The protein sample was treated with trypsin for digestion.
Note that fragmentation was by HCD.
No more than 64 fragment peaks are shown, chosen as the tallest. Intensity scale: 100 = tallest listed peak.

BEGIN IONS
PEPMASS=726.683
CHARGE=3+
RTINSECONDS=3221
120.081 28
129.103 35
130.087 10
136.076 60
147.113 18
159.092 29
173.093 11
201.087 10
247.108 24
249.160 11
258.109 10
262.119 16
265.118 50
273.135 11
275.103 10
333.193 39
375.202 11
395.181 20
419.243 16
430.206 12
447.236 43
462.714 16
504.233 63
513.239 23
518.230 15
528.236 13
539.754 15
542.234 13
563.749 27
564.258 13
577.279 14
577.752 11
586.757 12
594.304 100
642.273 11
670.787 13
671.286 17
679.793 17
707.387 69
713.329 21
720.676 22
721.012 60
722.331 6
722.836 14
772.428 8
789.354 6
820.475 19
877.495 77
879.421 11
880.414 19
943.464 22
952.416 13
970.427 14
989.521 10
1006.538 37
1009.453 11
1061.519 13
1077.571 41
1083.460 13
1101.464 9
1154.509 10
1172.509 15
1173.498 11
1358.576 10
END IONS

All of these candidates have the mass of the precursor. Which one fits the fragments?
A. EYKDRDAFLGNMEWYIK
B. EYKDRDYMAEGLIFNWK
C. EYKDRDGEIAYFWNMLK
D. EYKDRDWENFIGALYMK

Candidate B. Match counts for b and y ions: 5 for A, 17 for B, 3 for C and 3 for D.

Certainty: 0.99
Fragment assignments: y1 147.113, y2 333.193, y3 447.236, y4 594.304, y5 707.387, y6 820.475, y7 877.495, y8 1006.538, y9 1077.571, y14^2+ 879.421, y15^2+ 943.464, b7 970.427, b8 1101.464, b9 1172.509, b9^2+ 586.757, b11 1358.576, b11^2+ 679.793, y1-H2O 129.103, y1-NH3 130.087, y3-NH3 430.206, y4-NH3 577.279, b2-H2O 275.103, b4-H2O 518.230, b6-H2O 789.354, b6-H2O^2+ 395.181, b7-H2O 952.416, b8-H2O 1083.460, b8-H2O^2+ 542.234, b9-H2O^2+ 577.752, b10-H2O^2+ 642.273, b11-H2O^2+ 670.787, a2 265.118, precursor-H2O^3+ 720.676, precursor-NH3^3+ 721.012, internal AE-CO 173.093, internal AE 201.087, internal AEG 258.109, internal FN 262.119, internal IFN 375.202, Imm-F 120.081, Imm-Y 136.076, Imm-W 159.092, b11-H2O^2+ isotope 671.286